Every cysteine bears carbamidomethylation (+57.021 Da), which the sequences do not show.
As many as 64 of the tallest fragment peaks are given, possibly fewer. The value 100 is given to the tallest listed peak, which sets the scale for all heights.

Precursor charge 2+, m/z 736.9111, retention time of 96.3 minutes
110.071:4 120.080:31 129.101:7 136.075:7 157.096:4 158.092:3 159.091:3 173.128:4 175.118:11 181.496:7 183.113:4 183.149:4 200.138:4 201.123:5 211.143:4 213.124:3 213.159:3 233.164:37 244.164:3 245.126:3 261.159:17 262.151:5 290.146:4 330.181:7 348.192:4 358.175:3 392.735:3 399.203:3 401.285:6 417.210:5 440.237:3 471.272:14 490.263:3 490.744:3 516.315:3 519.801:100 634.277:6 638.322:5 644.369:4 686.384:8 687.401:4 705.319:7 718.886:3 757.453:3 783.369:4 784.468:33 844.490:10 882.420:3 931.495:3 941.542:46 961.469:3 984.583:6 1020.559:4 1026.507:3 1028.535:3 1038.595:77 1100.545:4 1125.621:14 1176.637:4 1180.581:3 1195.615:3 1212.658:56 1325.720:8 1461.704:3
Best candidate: FLSSPPSLQDLLR
Probability: 99%
Alternative assignments: none found
Modifications: none
Molecular formula: C67H109N17O20
Calculated monoisotopic mass: 1471.8035 Da
Bonds covered: 11 of 12
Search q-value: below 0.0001
Protein match: ubiquitinyl hydrolase 1 (TGME49_288510, S8G806)
Residues whose order the peaks leave open: none
Peak identities: 120.080 [Imm-F], 158.092 [y1-NH3], 173.128 [internal LS-CO], 175.118 [y1], 183.113 [internal LS-H2O], 201.123 [internal LS], 233.164 [a2], 261.159 [b2], 330.181 [b3-H2O], 348.192 [b3], 401.285 [y3], 417.210 [b4-H2O], 471.272 [y8++], 516.315 [y4], 519.801 [y9++], 644.369 [y5], 757.453 [y6], 844.490 [y7], 941.542 [y8], 1038.595 [y9], 1125.621 [y10], 1195.615 [y11-NH3], 1212.658 [y11], 1325.720 [y12]

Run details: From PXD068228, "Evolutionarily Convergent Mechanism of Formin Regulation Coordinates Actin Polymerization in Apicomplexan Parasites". The analysed material came from Toxoplasma gondii ME49. Sample conditions: strain: ME49; extract: in-gel tryptic digest. Enzyme used for proteolysis: trypsin. Instrument for these spectra: Orbitrap Eclipse.